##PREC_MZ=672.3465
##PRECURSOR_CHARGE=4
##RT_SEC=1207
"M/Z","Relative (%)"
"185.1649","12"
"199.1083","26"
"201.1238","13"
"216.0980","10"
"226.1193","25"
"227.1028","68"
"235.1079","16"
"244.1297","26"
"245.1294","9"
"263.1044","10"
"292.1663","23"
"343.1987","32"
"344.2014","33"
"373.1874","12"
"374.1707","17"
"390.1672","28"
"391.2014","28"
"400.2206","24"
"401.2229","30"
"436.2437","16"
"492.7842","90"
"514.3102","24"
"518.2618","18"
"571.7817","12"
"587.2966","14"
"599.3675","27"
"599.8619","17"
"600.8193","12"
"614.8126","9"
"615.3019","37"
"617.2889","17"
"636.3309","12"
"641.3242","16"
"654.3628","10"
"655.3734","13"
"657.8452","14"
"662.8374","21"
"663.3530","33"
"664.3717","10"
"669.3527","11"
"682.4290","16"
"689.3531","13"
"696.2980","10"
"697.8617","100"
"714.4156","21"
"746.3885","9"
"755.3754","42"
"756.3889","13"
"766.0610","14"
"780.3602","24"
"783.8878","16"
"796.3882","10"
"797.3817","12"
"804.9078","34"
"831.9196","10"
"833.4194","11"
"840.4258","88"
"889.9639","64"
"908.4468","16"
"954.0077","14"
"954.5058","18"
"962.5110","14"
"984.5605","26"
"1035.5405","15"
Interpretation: KDFPEYKVAVDGHTDNRPIRSEL
Match probability: 99%
Lower-ranked matches: -
PTMs: none; Molecular formula: C118H184N34O38; Theoretical neutral mass: 2685.3511 Da; Intensity explained: 62%; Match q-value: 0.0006; Protein match: Putative Outer membrane protein, OmpA/MotB family (NITMOv2_0198, A0A0K2G6R5); Organism: Nitrospira moscoviensis
Labelled peaks: 226.1193 -> b2-H2O, 227.1028 -> b2-NH3, 235.1079 -> DF-CO internal, 244.1297 -> b2, 245.1294 -> FP internal, 263.1044 -> DF internal, 292.1663 -> YK internal, 373.1874 -> b3-H2O, 374.1707 -> b3-NH3, 390.1672 -> PEY internal, 391.2014 -> b3, 492.7842 -> y8++, 518.2618 -> PEYK internal, 600.8193 -> y10++, 617.2889 -> b5, 669.3527 -> y11++, 689.3531 -> y12-NH3++, 697.8617 -> y12++, 714.4156 -> y6, 755.3754 -> y13++, 766.0610 -> y20+++, 780.3602 -> b6, 796.3882 -> y14-NH3++, 804.9078 -> y14++, 831.9196 -> y15-NH3++, 840.4258 -> y15++, 889.9639 -> y16++, 908.4468 -> b7, 954.0077 -> y17++, 954.5058 -> y17++ isotope, 984.5605 -> y8, 1035.5405 -> y18++

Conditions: organism=Nitrospira moscoviensis. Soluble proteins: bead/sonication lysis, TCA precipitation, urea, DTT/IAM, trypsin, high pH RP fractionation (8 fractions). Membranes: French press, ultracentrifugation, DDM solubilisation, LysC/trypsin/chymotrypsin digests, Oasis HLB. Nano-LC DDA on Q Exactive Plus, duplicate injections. Conditions of this sample: strain: M-1; genome: NZ_CP011801.1; material: cells; medium: NOB mineral salts medium with nitrite; setting: membrane bioreactor, steady state; extract: membrane protein fraction (DDM solubilised). Protease used: chymotrypsin.